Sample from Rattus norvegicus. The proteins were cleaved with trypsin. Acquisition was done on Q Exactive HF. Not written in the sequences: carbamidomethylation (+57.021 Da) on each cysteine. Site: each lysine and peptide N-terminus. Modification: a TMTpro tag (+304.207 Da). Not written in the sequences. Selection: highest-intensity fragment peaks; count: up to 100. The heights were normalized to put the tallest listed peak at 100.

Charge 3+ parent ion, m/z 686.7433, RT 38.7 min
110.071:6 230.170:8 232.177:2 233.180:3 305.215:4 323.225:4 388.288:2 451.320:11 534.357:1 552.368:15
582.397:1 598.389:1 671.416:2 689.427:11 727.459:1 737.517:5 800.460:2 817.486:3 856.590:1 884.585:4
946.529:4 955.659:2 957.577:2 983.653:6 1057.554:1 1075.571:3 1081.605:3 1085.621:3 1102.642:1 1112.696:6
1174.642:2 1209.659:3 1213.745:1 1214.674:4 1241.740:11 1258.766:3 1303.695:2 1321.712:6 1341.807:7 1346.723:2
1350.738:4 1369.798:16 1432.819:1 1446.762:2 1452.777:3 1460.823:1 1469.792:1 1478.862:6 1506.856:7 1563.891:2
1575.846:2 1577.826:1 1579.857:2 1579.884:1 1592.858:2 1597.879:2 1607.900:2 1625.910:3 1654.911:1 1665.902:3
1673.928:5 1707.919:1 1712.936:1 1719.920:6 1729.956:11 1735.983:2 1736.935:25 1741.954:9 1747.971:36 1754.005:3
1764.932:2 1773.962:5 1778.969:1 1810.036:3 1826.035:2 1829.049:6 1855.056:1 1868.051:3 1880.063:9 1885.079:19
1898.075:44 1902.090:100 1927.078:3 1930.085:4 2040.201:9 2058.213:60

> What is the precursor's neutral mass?
Applying (m/z − 1.00728) × 3 yields 2057.208 Da.

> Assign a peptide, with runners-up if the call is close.
1. KFVEEQHTK	confident, 99%

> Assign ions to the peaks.
451.320 y1 | 552.368 y2 | 689.427 y3 | 817.486 y4 | 946.529 y5 | 1075.571 y6 | 1174.642 y7 | 1321.712 y8 | 737.517 b1 | 884.585 b2 | 983.653 b3 | 1112.696 b4 | 1241.740 b5 | 1369.798 b6 | 1506.856 b7 | 1607.900 b8 | 534.357 y2-H2O | 671.416 y3-H2O | 800.460 y4-NH3 | 1057.554 y6-H2O | 1303.695 y8-H2O | 856.590 a2 | 955.659 a3 | 1213.745 a5 | 1341.807 a6 | 1478.862 a7 | 2058.213 precursor | 110.071 immonium H | 305.215 intact tag

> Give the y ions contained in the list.
y1, y2, y3, y4, y5, y6, y7 and y8.

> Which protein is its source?
Synapse-associated protein 1 (Syap1, A6K2N4), residues 119 to 127.

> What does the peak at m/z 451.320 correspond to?
m/z 451.320 = y1; the last residue (K), charge 1+.

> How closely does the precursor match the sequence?
m/z calculated: 686.7436. Resulting error: -0.5 ppm.